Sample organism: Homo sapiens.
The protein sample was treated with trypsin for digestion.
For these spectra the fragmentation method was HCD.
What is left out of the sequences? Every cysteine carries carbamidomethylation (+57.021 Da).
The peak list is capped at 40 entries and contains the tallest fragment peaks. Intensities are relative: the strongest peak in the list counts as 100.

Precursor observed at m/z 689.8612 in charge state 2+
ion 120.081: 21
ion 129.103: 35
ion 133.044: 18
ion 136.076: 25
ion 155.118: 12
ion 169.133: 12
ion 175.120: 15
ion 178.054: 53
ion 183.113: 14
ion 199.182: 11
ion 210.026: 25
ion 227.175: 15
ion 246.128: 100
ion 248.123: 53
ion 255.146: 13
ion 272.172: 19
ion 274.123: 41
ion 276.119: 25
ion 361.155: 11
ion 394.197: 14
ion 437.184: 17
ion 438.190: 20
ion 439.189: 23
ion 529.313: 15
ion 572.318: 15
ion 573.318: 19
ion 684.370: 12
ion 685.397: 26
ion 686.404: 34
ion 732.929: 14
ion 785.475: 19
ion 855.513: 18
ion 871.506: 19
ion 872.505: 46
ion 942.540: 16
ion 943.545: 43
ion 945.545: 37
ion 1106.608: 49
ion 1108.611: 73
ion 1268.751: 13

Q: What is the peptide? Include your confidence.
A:
* CLYASVLTAQPR: near certain

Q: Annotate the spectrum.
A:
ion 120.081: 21 none
ion 129.103: 35 none
ion 133.044: 18 a1
ion 136.076: 25 Y immonium
ion 155.118: 12 none
ion 169.133: 12 none
ion 175.120: 15 y1
ion 178.054: 53 none
ion 183.113: 14 none
ion 199.182: 11 none
ion 210.026: 25 none
ion 227.175: 15 none
ion 246.128: 100 a2
ion 248.123: 53 none
ion 255.146: 13 y2-NH3
ion 272.172: 19 y2
ion 274.123: 41 b2
ion 276.119: 25 none
ion 361.155: 11 none
ion 394.197: 14 none
ion 437.184: 17 b3
ion 438.190: 20 none
ion 439.189: 23 none
ion 529.313: 15 none
ion 572.318: 15 y5
ion 573.318: 19 none
ion 684.370: 12 none
ion 685.397: 26 y6
ion 686.404: 34 none
ion 732.929: 14 none
ion 785.475: 19 none
ion 855.513: 18 none
ion 871.506: 19 y8
ion 872.505: 46 none
ion 942.540: 16 y9
ion 943.545: 43 none
ion 945.545: 37 none
ion 1106.608: 49 none
ion 1108.611: 73 none
ion 1268.751: 13 none

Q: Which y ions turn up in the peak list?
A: y1, y2, y5, y6, y8 and y9.

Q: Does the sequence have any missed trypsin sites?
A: Count: 0.